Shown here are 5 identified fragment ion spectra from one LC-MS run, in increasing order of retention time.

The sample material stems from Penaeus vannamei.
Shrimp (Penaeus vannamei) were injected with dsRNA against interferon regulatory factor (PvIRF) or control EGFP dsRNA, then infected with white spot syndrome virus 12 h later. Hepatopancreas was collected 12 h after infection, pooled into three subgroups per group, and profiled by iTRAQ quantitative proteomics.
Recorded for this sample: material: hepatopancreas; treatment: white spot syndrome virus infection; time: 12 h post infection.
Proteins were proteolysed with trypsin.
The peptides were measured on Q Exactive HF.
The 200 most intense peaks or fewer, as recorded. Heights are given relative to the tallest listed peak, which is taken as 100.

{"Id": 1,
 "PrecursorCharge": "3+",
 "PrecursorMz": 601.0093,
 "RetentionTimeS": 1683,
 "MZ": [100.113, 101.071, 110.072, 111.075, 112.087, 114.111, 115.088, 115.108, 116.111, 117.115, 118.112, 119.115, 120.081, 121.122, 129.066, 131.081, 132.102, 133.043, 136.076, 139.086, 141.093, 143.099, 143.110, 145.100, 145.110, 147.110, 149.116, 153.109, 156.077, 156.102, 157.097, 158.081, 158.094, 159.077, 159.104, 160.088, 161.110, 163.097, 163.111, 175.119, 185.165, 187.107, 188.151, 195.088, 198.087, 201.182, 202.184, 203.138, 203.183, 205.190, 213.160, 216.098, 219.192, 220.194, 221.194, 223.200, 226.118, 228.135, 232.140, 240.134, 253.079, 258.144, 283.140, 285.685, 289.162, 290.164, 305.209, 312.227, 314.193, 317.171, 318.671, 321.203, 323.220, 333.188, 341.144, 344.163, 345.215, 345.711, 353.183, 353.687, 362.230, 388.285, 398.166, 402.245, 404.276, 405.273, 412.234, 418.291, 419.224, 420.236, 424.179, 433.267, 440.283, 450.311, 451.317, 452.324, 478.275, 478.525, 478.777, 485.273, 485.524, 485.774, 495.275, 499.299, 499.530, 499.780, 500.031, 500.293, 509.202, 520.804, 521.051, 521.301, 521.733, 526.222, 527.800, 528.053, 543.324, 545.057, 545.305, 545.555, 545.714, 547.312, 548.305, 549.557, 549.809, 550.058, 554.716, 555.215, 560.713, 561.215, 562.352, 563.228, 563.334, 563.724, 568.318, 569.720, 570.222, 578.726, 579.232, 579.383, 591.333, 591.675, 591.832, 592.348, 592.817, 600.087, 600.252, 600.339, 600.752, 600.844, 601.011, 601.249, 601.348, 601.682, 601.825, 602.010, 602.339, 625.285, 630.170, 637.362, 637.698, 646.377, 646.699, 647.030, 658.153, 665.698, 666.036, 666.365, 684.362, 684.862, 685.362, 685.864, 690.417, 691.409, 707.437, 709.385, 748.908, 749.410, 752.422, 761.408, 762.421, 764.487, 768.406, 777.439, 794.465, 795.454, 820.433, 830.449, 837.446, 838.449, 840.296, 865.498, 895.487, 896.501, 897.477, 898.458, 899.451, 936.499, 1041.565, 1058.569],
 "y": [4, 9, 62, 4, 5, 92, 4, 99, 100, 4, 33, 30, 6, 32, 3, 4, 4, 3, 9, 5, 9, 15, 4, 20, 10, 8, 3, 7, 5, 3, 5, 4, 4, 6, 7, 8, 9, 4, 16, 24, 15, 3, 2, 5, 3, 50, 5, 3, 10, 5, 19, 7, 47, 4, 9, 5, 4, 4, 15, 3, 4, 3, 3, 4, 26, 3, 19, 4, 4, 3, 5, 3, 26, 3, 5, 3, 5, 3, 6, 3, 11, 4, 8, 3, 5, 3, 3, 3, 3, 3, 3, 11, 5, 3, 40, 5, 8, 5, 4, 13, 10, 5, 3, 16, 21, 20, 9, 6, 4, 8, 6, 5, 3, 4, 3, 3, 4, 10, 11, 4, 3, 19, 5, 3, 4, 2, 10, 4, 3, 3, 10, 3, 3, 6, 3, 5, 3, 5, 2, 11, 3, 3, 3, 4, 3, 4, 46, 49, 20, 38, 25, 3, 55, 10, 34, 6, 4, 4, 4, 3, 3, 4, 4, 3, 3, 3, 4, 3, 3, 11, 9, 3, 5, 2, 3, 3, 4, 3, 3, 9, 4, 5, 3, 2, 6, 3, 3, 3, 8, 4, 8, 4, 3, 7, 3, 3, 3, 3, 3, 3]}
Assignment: IVVQGPQDVASQQK[+304.2054]
Assignment confidence: probable, 90%
Modified residues: an iTRAQ 8-plex tag on K14
Explained peaks: tag reporter at 116.111; tag reporter at 115.108; tag reporter at 114.111; y1 at 451.317; tag reporter at 118.112; tag reporter at 121.122; tag reporter at 119.115; precursor+++ at 601.011; tag ion at 305.209; b2 at 213.160; a2 at 185.165; y2 at 579.383; y2-NH3 at 562.352; imm(Q) at 101.071; b8 at 837.446; y4 at 794.465; b4 at 440.283; y1 M+1 at 452.324; y3-NH3 at 690.417; tag reporter at 117.115; b8 M+1 at 838.449; y5 at 865.498; b3 at 312.227; y3 at 707.437; b9 at 936.499; y3-NH3++ at 345.711; y4-NH3 at 777.439

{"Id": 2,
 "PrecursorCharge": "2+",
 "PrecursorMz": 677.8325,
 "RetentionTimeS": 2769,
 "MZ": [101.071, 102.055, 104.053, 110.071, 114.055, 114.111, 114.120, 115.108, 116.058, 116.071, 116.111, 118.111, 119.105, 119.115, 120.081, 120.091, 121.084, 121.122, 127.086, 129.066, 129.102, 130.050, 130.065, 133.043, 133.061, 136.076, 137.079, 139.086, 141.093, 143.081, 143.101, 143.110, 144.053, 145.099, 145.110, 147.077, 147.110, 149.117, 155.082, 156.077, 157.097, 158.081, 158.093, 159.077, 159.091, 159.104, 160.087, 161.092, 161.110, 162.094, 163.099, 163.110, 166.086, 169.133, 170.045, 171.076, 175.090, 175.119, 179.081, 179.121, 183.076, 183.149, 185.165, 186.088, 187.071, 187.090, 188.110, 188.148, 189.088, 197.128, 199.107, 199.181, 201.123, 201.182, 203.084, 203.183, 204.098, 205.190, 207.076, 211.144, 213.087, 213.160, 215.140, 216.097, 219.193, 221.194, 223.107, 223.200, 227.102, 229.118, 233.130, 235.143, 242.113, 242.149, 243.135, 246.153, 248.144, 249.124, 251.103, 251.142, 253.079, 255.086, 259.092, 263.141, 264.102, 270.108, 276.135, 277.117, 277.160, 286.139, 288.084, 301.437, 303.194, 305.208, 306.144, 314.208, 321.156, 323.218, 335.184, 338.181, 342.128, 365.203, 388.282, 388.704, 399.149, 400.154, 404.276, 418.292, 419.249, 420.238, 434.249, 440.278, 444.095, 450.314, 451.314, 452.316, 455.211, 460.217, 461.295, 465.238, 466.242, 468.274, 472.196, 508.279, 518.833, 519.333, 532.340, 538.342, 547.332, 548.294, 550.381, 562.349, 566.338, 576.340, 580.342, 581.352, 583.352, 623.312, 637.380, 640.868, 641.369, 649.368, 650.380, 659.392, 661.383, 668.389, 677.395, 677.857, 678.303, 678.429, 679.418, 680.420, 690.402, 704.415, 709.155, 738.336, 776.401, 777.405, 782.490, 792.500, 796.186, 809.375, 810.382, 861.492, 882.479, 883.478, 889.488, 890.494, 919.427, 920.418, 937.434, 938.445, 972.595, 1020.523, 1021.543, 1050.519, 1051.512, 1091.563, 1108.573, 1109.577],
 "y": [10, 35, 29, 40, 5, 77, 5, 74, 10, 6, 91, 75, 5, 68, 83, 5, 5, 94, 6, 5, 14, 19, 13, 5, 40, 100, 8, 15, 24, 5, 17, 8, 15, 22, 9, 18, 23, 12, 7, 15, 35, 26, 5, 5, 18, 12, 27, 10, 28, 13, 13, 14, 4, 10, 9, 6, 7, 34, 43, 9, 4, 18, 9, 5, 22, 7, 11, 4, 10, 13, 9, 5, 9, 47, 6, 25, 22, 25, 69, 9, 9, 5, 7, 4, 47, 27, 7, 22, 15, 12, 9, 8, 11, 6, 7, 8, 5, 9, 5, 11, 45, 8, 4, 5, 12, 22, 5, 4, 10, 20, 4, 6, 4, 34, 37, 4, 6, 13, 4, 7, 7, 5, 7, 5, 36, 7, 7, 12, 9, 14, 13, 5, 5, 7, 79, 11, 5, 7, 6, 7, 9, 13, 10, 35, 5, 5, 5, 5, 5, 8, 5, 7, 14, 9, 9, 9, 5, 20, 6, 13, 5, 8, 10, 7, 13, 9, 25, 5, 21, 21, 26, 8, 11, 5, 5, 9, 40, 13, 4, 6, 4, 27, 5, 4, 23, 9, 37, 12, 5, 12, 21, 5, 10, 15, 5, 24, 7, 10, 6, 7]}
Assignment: [+304.2054]-ENLDLMAMN
Assignment confidence: probable, 90%
Modified residues: an iTRAQ 8-plex tag on the N-terminus | Specificity: one end was not made by the enzyme
Explained peaks: tag reporter at 121.122; tag reporter at 116.111; tag reporter at 114.111; tag reporter at 118.111; tag reporter at 115.108; tag reporter at 119.115; y1 at 133.061; b4 at 776.401; b5 at 889.488; imm(E) at 102.055; tag ion at 305.208; imm(M) at 104.053; b6 at 1020.523; b3 at 661.383; b1 at 434.249; b4 M+1 at 777.405; y2 at 264.102; b5 M+1 at 890.494; b7 at 1091.563; b2 at 548.294; tag reporter at 119.105; tag reporter at 114.120; a5 at 861.492

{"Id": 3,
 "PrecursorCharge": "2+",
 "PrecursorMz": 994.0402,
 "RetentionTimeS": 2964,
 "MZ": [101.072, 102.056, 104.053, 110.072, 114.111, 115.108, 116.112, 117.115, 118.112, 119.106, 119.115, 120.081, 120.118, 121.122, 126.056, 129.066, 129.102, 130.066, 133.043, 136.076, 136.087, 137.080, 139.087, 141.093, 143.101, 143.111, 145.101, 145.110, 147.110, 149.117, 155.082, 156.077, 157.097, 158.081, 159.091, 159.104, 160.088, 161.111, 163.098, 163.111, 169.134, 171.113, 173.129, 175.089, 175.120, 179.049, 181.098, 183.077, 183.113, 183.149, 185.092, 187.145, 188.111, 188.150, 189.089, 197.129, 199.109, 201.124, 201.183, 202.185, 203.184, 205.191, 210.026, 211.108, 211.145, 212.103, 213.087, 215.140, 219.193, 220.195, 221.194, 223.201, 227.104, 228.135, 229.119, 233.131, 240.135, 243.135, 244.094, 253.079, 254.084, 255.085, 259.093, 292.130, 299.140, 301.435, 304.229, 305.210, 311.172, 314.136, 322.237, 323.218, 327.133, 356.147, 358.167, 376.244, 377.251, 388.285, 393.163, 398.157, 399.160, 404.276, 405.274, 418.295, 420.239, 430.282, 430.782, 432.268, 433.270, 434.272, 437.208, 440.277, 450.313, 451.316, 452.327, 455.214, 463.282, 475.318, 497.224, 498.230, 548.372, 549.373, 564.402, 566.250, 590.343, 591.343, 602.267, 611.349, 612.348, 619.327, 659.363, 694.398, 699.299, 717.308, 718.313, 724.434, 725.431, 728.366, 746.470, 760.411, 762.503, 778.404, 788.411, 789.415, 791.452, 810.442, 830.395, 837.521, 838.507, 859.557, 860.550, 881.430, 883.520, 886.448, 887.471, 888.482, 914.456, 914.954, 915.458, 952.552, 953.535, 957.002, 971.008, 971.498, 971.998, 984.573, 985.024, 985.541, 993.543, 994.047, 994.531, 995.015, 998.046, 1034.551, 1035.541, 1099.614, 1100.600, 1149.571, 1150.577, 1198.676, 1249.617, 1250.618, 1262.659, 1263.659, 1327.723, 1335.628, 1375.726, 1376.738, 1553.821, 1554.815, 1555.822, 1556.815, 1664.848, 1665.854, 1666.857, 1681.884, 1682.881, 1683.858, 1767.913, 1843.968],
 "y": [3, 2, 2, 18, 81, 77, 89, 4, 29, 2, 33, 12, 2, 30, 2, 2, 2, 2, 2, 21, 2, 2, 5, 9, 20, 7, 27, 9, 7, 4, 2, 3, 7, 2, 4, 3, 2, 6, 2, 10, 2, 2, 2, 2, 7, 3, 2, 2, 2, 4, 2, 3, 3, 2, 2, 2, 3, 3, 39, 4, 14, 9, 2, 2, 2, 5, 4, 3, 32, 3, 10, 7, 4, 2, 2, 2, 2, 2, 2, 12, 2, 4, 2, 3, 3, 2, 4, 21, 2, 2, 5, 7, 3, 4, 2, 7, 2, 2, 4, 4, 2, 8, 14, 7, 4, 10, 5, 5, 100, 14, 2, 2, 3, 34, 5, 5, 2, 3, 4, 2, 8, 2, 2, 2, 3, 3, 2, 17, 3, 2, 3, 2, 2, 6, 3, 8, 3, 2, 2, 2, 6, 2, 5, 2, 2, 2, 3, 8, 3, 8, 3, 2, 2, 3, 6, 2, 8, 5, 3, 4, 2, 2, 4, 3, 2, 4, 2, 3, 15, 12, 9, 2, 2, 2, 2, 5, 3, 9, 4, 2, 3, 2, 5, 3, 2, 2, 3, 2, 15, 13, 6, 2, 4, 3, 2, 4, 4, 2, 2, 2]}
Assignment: [+304.2054]-QPEEVFDIIC[+57.0215]K[+304.2054] picked at isotope +1
Assignment confidence: confident, 99%
Modified residues: an iTRAQ 8-plex tag on the N-terminus, carbamidomethylation on C10 and an iTRAQ 8-plex tag on K11
Explained peaks: b1 at 433.270; tag reporter at 116.112; tag reporter at 114.111; tag reporter at 115.108; y1 at 451.316; tag reporter at 119.115; tag reporter at 121.122; tag reporter at 118.112; y2 at 611.349; precursor++ at 993.543; y10 at 1553.821; b1 M+1 at 434.272; a1 at 405.274; y10 M+1 at 1554.815; precursor++ M+1 at 994.047; b7 at 1149.571; y4 at 837.521; y3 at 724.434; internal PEEVFD at 717.308; y10 M+2 at 1555.822; b5 at 887.471; b4 at 788.411; b8 at 1262.659; y6 at 1099.614; internal PEEV at 455.214; internal PEE at 356.147; y5 at 952.552; b7 M+1 at 1150.577; tag reporter at 117.115; imm(Q) at 101.072; y2 M+1 at 612.348; b3 at 659.363; b8 M+1 at 1263.659; b9 at 1375.726; y3 M+1 at 725.431; internal PEEVFD M+1 at 718.313; imm(C(cam)) at 133.043; precursor-NH3++ at 985.024; b4 M+1 at 789.415; imm(E) at 102.056; a4 at 760.411; y8 at 1327.723; tag reporter at 120.118; b9 M+1 at 1376.738; b5 M+1 at 888.482; y7 at 1198.676; y10 M+3 at 1556.815; tag reporter at 119.106; b6 at 1034.551

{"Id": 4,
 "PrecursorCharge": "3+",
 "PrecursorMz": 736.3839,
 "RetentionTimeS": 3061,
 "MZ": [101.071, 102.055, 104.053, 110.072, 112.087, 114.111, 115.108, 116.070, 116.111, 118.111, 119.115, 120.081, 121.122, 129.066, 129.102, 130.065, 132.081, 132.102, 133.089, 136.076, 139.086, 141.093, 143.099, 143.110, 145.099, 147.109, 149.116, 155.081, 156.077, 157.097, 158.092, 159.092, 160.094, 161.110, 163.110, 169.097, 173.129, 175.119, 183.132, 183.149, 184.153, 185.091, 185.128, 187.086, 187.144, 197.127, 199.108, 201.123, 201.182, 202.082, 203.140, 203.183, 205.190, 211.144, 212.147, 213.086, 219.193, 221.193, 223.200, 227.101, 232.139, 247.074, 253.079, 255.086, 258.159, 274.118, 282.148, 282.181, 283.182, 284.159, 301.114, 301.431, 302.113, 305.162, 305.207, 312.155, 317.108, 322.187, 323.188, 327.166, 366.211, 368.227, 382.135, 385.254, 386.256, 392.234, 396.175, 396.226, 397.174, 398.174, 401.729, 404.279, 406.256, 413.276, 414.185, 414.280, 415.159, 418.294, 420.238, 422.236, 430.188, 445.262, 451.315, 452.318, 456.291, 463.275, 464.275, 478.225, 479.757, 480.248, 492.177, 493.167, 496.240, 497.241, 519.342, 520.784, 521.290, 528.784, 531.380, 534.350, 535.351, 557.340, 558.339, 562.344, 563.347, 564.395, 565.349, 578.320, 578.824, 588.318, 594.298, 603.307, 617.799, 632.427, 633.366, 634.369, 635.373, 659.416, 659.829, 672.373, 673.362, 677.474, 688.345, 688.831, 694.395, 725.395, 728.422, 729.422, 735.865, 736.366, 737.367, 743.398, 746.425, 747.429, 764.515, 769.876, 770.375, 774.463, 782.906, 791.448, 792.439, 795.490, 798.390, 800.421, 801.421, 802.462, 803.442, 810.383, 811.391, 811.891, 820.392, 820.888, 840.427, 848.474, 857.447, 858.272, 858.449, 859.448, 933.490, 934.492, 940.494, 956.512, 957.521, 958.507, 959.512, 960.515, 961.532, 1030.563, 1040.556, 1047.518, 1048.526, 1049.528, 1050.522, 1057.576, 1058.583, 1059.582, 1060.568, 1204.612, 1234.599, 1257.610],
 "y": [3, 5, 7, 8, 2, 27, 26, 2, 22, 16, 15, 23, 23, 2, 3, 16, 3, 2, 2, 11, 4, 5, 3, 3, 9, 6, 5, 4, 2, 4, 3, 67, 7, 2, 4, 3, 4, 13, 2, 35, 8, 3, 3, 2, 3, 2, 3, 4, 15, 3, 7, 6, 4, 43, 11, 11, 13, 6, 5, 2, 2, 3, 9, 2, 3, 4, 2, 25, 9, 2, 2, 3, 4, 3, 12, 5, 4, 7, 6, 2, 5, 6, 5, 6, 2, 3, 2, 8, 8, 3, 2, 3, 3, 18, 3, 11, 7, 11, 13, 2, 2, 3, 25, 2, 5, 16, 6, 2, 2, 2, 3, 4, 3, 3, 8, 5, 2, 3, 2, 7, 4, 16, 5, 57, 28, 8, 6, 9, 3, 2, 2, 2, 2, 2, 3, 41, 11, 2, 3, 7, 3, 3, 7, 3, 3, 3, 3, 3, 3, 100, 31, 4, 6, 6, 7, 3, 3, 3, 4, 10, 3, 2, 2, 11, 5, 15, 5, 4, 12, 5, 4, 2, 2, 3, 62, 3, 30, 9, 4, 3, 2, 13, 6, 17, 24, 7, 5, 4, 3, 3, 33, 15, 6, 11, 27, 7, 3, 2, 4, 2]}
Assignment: [+304.2054]-TLDPAMDW[+15.9949]VGGADTAPLR picked at isotope +1
Assignment confidence: probable, 90%
Modified residues: an iTRAQ 8-plex tag on the N-terminus and oxidation on W8
Explained peaks: imm(W) at 159.092; y9 at 857.447; b3 at 634.369; b7 at 1048.526; y9 M+1 at 858.449; tag reporter at 114.111; tag reporter at 115.108; internal APL at 282.181; tag reporter at 121.122; tag reporter at 116.111; y5 at 557.340; tag reporter at 118.111; b7 M+1 at 1049.528; tag reporter at 119.115; b5 at 802.462; y1 at 175.119; y10 at 956.512; b3 M+1 at 635.373; y8 at 800.421; internal APL M+1 at 283.182; y9 M+2 at 859.448; b2 at 519.342; imm(M) at 104.053; imm(W) M+1 at 160.094; y6 at 672.373; y10 M+1 at 957.521; y3 at 385.254; b7 M+2 at 1050.522; y3-NH3 at 368.227; y5 M+1 at 558.339; y8 M+1 at 801.421; y4 at 456.291; b6 at 933.490; y7 at 743.398; y7-H2O at 725.395; b1 at 406.256; y1-NH3 at 158.092; a5 at 774.463; b6 M+1 at 934.492; imm(R-NH3) at 112.087; y3 M+1 at 386.256; internal GGAD at 301.114; y9-NH3 at 840.427

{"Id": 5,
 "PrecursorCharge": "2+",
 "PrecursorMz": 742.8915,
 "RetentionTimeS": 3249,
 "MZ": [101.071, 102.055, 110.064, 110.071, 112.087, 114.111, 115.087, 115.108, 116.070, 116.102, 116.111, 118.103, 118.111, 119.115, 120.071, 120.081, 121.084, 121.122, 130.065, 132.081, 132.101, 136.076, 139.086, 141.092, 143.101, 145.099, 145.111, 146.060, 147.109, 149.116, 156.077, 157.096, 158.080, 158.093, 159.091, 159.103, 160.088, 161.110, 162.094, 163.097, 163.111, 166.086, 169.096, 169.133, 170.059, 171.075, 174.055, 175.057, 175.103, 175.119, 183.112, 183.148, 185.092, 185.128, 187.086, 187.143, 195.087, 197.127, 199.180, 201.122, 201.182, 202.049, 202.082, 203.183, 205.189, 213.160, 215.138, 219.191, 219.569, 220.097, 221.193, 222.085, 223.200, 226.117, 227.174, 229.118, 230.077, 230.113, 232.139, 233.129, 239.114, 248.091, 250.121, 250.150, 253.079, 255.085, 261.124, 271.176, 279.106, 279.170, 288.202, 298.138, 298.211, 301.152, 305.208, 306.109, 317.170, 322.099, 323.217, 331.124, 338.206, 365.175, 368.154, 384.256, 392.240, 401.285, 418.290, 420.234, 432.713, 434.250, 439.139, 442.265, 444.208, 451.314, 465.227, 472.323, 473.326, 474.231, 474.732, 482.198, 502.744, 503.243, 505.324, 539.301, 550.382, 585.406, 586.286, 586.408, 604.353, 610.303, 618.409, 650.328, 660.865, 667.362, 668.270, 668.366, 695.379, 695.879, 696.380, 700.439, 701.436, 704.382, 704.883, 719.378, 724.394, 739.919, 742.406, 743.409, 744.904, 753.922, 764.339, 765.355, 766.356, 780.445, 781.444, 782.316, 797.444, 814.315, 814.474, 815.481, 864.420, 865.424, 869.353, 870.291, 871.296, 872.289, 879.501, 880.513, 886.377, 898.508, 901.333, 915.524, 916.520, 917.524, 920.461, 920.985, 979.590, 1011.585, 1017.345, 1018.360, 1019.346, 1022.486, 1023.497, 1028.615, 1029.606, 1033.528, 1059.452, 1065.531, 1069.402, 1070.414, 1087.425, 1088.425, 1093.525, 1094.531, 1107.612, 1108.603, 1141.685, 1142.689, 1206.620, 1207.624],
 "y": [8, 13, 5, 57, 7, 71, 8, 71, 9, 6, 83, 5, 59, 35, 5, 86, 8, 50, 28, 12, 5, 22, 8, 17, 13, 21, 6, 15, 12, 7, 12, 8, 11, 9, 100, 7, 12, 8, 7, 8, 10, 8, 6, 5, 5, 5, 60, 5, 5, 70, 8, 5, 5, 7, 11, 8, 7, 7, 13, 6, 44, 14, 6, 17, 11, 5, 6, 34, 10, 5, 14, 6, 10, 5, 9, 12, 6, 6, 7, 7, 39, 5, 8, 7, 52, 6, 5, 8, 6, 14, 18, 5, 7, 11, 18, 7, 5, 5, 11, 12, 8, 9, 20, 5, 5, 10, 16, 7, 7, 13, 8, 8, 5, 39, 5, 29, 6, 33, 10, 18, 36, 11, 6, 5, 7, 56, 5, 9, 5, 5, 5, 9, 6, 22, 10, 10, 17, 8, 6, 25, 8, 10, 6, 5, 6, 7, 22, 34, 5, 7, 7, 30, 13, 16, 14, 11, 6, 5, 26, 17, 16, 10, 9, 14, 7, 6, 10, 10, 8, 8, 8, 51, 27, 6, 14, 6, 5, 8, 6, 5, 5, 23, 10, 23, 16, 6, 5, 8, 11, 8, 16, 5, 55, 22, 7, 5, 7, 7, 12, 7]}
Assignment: [+304.2054]-ETDDVTGALIF
Assignment confidence: probable, 90%
Modified residues: an iTRAQ 8-plex tag on the N-terminus | Specificity: one end was not made by the enzyme
Explained peaks: tag reporter at 116.111; tag reporter at 115.108; tag reporter at 114.111; tag reporter at 118.111; b8 at 1093.525; tag reporter at 121.122; tag reporter at 119.115; b4 at 765.355; b7 at 1022.486; b8 M+1 at 1094.531; b5 at 864.420; y2 at 279.170; b4 M+1 at 766.356; b1 at 434.250; imm(E) at 102.055; b9 at 1206.620; b7 M+1 at 1023.497; b5 M+1 at 865.424; b3 at 650.328; y1 at 166.086; a8 at 1065.531; b9 M+1 at 1207.624; tag reporter at 116.102; y10-H2O at 1033.528; tag reporter at 118.103